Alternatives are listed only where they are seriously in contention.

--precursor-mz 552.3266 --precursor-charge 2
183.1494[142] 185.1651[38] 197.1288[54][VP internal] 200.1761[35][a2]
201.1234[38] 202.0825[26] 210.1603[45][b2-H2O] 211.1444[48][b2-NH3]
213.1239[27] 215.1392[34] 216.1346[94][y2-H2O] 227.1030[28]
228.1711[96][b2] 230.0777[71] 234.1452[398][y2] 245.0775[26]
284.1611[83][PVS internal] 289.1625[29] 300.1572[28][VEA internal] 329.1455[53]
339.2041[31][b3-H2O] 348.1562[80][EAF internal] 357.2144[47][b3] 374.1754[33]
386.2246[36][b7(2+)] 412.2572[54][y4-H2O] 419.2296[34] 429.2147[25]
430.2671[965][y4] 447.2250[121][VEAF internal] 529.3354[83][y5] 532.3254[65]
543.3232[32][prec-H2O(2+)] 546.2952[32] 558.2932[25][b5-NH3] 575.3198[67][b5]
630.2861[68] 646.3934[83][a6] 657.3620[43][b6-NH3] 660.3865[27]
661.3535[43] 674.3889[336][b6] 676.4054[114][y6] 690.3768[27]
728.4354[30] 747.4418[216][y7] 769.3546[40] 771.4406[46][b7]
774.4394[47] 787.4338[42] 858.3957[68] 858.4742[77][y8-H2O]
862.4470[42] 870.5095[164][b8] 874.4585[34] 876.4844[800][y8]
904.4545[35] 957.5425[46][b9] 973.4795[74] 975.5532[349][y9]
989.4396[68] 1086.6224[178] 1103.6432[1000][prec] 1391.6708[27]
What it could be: {"KVEAFVPVSK": 0.99}
Molecular formula: C52H86N12O14 | Calculated mass: 1102.6386 Da | Share of listed intensity explained: 79% | Cleavages seen: 9 of 9 | Source protein: rRNA biogenesis protein RRP5 (RRP5, Q05022) | Location: 1199-1208 | Species: Saccharomyces cerevisiae | Precursor neutral mass: 1102.639 Da | Residues the ladder does not order: none

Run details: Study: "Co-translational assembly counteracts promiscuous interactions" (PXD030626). The biological material was derived from Saccharomyces cerevisiae. The sample: material: affinity pull-down eluate. The enzyme used for digestion was trypsin. For these measurements the instrument was Orbitrap Fusion Lumos. The peak lists were processed by MaxQuant, which moves fragments of known charge to their 1+ m/z.